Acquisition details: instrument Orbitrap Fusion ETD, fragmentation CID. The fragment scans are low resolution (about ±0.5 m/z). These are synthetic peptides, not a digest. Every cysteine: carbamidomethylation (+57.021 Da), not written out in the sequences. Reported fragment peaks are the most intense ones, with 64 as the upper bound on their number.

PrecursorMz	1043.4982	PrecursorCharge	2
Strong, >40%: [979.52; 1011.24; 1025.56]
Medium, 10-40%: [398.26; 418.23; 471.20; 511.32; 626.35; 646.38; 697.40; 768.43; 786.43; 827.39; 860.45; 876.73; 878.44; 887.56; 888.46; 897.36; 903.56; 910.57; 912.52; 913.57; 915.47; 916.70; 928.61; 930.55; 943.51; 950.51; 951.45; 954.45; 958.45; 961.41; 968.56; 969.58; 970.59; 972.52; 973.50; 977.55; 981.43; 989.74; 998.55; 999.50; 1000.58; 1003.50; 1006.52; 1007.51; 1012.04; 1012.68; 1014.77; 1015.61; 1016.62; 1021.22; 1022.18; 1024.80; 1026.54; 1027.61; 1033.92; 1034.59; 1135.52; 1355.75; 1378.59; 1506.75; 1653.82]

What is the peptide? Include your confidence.
YVAVFQDQYGEFLELQH [secure]

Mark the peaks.
- y6+, 786.43
- y7+, 915.47
- y8+, 972.52
- y9+, 1135.52
- y11+, 1378.59
- y12+, 1506.75
- y13+, 1653.82
- y13++, 827.39
- y15++, 912.52
- y6-H2O+, 768.43
- y7-H2O+, 897.36
- y8-H2O+, 954.45
- p-H2O++, 1034.59
- y8+ 13C, 973.50